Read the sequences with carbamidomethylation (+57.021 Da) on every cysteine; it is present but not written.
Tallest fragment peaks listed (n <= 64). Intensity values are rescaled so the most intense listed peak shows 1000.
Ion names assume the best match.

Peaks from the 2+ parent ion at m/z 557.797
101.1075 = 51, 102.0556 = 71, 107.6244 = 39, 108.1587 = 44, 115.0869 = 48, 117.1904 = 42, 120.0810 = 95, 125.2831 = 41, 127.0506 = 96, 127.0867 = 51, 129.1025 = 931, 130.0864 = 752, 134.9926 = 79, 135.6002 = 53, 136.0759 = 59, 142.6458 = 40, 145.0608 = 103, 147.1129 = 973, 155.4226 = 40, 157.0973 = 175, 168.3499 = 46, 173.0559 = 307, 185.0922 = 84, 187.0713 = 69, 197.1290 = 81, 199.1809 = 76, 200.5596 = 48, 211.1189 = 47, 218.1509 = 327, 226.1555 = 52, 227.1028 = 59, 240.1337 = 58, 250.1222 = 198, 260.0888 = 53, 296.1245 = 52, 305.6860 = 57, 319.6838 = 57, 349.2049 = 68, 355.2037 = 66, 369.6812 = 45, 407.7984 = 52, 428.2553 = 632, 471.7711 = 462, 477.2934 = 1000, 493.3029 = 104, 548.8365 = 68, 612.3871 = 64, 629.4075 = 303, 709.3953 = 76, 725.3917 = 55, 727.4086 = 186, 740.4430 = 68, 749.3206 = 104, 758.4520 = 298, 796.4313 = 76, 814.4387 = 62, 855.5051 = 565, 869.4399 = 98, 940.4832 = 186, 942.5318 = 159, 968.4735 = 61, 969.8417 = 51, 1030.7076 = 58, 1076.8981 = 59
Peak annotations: y1 (147.1129), y2 (218.1509), y6 (629.4075), y7 (758.4520), y8 (855.5051), y8 2+ (428.2553), y9 (942.5318), y9 2+ (471.7711), b2 (173.0559), b3 (260.0888), b10 (968.4735), y1-H2O (129.1025), y1-NH3 (130.0864), y6-NH3 (612.3871), y7-H2O (740.4430), a2 (145.0608), a10 (940.4832), int SP-CO (157.0973), int SP (185.0922), int PE (227.1028), Imm-K (101.1075), Imm-E (102.0556)
Proposed peptides:
* GDSPEARALAK	confident
Modified residues: none
Formula: C46H79N15O17
Monoisotopic mass: 1113.5778 Da
Matched intensity: 64%
Bond coverage: 6 of 10
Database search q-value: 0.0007
Protein's organism: Mus musculus
Observed mass: 1113.579 Da

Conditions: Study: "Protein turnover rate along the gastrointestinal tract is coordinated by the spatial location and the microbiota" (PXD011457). Source species: Mus musculus. Conditions of this sample: treatment: germ-free. Proteolysis was carried out with trypsin. Fragmentation was carried out by HCD.